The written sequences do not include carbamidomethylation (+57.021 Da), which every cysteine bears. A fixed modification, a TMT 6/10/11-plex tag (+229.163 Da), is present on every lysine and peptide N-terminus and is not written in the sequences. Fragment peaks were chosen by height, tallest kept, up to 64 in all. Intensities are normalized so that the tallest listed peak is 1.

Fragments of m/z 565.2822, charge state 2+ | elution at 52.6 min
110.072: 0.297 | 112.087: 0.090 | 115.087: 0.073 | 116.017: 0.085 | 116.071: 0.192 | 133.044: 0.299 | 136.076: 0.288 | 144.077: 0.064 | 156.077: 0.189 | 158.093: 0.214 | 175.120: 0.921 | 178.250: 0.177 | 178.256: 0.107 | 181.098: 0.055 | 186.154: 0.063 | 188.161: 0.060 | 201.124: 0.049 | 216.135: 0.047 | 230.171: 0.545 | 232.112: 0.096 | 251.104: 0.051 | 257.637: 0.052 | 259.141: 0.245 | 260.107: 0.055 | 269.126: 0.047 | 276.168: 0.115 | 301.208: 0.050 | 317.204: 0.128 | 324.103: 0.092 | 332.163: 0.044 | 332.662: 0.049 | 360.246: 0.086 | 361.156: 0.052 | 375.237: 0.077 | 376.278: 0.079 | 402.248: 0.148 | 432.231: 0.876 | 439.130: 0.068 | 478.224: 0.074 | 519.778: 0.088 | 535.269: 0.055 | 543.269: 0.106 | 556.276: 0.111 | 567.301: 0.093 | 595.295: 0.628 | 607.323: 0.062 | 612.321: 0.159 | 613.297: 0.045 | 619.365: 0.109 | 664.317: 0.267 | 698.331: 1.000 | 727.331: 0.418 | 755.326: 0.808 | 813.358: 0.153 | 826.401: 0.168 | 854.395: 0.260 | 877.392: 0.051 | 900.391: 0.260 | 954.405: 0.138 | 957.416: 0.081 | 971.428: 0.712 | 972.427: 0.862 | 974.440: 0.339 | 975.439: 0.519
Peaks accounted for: 698.331 = y5, 175.120 = y1, 432.231 = b2, 755.326 = b4, 595.295 = b3, 230.171 = cleaved tag, 727.331 = a4, 133.044 = imm C(cam), 136.076 = imm Y, 854.395 = b5, 259.141 = y2-NH3, 158.093 = y1-NH3, 826.401 = a5, 813.358 = y6, 317.204 = b1, 276.168 = y2, 556.276 = precursor-H2O++, 232.112 = internal CV-CO, 567.301 = a3, 324.103 = internal YC, 112.087 = imm R-NH3, 375.237 = y3, 439.130 = internal DYC, 535.269 = y4, 260.107 = internal CV, 361.156 = internal CVT, 201.124 = internal VT
Candidate sequences: {"SDYCVTR": "99%"}
Mods: only the fixed ones
Molecular formula: C44[13C]4H77N12[15N]O16S
Monoisotopic mass: 1128.5436 Da
Mass error: +5.5 ppm
Share of listed intensity explained: 57%
Cleavages seen: 6 of 6
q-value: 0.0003
From protein: Transcriptional regulator, BadM/Rrf2 family (Dhaf_3582, B8FQR2)
Observed mass: 1128.550 Da
Order taken from the database: none

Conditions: The sample material stems from Desulfitobacterium hafniense DCB-2. Conditions of this sample: strain: DCB-2; material: cells; extract: OFF-Gel peptide fraction; fraction: 05. The protein sample was treated with trypsin for digestion. Measured on Orbitrap Fusion Lumos (HCD).